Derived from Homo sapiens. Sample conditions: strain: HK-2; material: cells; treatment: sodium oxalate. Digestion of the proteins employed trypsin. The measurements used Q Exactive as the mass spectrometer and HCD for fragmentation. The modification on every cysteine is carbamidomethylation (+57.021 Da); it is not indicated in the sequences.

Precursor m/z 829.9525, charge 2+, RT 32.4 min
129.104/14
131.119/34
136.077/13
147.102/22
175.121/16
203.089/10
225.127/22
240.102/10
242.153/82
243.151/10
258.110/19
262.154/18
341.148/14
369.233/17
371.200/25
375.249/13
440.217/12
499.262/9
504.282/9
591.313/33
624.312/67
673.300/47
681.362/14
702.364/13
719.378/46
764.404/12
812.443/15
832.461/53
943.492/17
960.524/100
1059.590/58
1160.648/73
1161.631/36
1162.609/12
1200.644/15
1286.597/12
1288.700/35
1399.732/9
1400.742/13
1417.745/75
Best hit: LQEQTVQLQSELSR (high, 99%)
Theoretical neutral mass: 1657.8635 Da; Share of listed intensity explained: 67%; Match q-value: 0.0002; Protein: Nucleoprotein TPR (TPR, P12270); Measured neutral mass: 1657.890 Da
Peaks accounted for:
129.104/14 n/a
131.119/34 n/a
136.077/13 n/a
147.102/22 n/a
175.121/16 y1
203.089/10 n/a
225.127/22 b2-NH3
240.102/10 internal QE-H2O
242.153/82 b2
243.151/10 n/a
258.110/19 internal QE
262.154/18 y2
341.148/14 n/a
369.233/17 n/a
371.200/25 b3
375.249/13 n/a
440.217/12 n/a
499.262/9 b4
504.282/9 y4
591.313/33 y5
624.312/67 n/a
673.300/47 n/a
681.362/14 b6-H2O
702.364/13 n/a
719.378/46 y6
764.404/12 y13-H2O²⁺
812.443/15 n/a
832.461/53 y7
943.492/17 y8-NH3
960.524/100 y8
1059.590/58 y9
1160.648/73 y10
1161.631/36 n/a
1162.609/12 n/a
1200.644/15 n/a
1286.597/12 n/a
1288.700/35 y11
1399.732/9 y12-H2O
1400.742/13 y12-H2O M+1
1417.745/75 y12